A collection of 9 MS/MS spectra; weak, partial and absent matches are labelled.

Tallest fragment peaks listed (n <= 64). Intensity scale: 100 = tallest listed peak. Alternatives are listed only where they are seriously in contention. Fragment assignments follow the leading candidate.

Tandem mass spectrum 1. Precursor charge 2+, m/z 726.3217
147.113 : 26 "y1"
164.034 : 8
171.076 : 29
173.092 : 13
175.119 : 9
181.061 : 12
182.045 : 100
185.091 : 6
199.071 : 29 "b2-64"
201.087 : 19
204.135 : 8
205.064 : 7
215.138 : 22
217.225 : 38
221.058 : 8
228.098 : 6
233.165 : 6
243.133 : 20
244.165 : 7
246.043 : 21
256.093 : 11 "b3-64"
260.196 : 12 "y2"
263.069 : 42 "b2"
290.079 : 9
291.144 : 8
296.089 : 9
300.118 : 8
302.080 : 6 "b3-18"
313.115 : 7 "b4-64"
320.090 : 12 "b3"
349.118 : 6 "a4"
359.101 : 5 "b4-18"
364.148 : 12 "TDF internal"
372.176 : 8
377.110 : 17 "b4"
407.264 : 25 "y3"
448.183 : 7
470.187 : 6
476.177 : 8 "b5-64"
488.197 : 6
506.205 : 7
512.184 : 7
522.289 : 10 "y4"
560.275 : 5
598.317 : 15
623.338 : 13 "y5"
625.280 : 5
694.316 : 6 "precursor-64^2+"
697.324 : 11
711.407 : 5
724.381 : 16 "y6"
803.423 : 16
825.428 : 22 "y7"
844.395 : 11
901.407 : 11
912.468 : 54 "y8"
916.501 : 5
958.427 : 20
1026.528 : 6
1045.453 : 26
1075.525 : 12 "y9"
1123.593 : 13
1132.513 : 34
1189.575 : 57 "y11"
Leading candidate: DM(ox)GGYSTTTDFIK
Match probability: 99%
Modified residues: oxidation on M2 | Backbone bonds with an ion: 11 of 12 | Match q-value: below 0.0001 | Organism: Homo sapiens

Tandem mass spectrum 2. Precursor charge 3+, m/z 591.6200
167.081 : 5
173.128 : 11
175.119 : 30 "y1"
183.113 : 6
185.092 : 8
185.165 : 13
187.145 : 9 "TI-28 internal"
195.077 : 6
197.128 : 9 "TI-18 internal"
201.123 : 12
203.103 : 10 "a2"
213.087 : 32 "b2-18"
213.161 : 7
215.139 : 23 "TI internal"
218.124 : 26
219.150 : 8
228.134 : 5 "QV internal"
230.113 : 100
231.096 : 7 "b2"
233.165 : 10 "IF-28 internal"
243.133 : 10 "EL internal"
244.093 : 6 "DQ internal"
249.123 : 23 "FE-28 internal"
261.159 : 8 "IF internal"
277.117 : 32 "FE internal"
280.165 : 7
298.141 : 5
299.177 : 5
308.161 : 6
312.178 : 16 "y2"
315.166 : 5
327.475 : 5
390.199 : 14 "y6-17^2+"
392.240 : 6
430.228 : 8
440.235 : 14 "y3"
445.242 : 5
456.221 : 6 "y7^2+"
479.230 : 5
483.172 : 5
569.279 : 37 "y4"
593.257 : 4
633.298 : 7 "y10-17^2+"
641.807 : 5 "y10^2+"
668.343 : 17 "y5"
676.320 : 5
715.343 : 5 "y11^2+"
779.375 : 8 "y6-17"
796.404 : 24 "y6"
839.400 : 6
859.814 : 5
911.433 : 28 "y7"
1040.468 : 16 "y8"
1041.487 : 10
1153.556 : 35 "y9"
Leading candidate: ETIFELEDQVEQHR
Match probability: 99%
Modified residues: none | Backbone bonds with an ion: 12 of 13 | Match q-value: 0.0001 | Organism: Homo sapiens

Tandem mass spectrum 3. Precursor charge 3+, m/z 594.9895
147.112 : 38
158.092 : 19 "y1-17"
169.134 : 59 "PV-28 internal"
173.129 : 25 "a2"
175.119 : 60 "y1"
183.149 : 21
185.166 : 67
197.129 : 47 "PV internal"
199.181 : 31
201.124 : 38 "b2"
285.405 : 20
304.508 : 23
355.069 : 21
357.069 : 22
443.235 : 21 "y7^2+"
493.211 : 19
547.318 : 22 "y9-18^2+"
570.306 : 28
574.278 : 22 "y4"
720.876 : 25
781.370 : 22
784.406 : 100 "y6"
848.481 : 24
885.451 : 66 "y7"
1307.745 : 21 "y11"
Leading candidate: ISQM(ox)PVILTPLHFDR
Match probability: 90%
Modified residues: oxidation on M4 | Backbone bonds with an ion: 6 of 14 | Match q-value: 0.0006 | Organism: Homo sapiens

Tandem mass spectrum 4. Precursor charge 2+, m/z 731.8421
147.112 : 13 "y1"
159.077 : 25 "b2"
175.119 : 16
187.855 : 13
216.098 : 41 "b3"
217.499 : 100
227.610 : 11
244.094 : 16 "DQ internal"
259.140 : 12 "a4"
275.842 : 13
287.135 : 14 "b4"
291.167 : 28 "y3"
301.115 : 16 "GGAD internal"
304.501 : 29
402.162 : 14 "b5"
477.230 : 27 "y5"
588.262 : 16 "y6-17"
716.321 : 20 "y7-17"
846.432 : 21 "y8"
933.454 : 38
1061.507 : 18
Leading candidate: TGGADQSLQQGEGSK
Match probability: 99%
Modified residues: none | Backbone bonds with an ion: 8 of 14 | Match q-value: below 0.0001 | Organism: Homo sapiens

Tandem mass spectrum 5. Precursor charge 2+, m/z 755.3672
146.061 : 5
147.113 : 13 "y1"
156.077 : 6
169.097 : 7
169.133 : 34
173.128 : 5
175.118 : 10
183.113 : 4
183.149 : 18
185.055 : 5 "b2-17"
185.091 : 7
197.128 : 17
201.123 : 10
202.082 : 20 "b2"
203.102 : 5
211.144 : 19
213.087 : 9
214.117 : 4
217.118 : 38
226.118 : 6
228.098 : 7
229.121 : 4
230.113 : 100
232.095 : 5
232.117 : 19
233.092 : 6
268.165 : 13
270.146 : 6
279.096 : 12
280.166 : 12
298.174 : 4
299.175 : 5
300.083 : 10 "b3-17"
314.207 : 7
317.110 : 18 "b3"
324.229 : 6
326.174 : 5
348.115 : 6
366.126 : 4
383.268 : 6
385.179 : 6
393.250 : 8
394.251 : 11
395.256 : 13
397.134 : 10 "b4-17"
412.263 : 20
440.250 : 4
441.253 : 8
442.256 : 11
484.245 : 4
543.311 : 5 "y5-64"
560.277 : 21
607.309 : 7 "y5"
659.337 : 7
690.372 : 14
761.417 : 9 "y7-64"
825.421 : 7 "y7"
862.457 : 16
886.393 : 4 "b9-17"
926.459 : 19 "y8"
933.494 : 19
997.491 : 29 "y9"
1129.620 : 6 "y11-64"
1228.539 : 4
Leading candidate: SNDPVATAFAEM(ox)LK
Match probability: 99%
Modified residues: oxidation on M12 | Backbone bonds with an ion: 7 of 13 | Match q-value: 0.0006 | Organism: Homo sapiens

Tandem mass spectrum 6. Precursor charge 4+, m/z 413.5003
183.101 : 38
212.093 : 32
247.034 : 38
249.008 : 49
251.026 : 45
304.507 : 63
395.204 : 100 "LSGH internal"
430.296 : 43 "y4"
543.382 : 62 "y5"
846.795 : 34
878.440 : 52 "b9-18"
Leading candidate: SALSGHLETVILGLLK
Match probability: 60%
Not ruled out: anything else [40%]

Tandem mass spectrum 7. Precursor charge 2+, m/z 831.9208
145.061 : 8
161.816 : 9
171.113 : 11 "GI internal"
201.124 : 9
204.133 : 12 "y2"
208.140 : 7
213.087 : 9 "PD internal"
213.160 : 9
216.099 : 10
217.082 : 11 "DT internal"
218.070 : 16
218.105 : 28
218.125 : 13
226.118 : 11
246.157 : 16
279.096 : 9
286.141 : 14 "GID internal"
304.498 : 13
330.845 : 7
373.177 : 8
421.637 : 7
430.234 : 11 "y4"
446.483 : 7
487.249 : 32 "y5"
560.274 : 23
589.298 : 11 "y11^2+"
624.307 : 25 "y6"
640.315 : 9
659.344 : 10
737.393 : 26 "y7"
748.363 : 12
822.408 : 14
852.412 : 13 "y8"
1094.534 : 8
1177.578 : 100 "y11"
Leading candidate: VGIDTPDIDIHGPEGK
Match probability: 90%
Modified residues: none | Backbone bonds with an ion: 7 of 15 | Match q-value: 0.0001 | Organism: Homo sapiens

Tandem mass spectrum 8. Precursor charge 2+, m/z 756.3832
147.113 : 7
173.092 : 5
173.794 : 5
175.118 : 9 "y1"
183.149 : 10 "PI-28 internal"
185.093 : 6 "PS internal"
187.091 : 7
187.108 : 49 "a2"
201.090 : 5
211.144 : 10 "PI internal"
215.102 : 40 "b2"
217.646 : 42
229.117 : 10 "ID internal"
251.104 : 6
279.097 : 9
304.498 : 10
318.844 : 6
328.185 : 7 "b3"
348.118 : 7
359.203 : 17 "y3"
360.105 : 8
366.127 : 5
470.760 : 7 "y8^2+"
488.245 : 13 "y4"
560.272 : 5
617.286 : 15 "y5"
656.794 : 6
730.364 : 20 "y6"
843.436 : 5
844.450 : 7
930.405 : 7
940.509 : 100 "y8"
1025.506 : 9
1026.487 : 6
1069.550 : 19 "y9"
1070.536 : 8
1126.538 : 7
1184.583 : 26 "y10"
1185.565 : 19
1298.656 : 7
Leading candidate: DVIDEPIIEEPSR
Match probability: 99%
Modified residues: none | Backbone bonds with an ion: 9 of 12 | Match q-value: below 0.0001 | Organism: Homo sapiens

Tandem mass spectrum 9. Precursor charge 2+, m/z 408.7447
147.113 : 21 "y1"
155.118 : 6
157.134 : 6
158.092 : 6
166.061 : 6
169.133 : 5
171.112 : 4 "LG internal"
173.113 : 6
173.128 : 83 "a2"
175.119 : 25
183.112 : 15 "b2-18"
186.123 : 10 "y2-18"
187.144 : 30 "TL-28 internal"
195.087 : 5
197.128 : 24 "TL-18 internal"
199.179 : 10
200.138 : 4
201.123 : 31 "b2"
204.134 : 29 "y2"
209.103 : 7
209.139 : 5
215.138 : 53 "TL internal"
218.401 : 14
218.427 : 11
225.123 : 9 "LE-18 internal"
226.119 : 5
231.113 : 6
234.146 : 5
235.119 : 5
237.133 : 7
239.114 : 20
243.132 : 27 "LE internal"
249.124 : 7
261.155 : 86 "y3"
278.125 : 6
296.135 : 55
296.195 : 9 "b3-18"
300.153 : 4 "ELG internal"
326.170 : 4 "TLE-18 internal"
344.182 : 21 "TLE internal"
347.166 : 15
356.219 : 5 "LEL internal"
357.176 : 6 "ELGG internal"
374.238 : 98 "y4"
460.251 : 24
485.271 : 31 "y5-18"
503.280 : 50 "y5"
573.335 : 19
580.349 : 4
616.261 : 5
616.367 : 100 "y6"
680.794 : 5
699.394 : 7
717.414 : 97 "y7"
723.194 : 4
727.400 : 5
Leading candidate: VTLELGGK
Match probability: 99%
Modified residues: none | Backbone bonds with an ion: 7 of 7 | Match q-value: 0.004

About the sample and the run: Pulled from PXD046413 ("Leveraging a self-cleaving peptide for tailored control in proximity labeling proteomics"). The sample analysed here came from Homo sapiens. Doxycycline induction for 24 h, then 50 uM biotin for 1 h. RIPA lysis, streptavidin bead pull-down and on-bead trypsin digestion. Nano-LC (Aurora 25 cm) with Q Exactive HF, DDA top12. The digesting enzyme was trypsin. Mass spectrometer used: Q Exactive HF. Note that fragments of known charge are reported as if singly charged.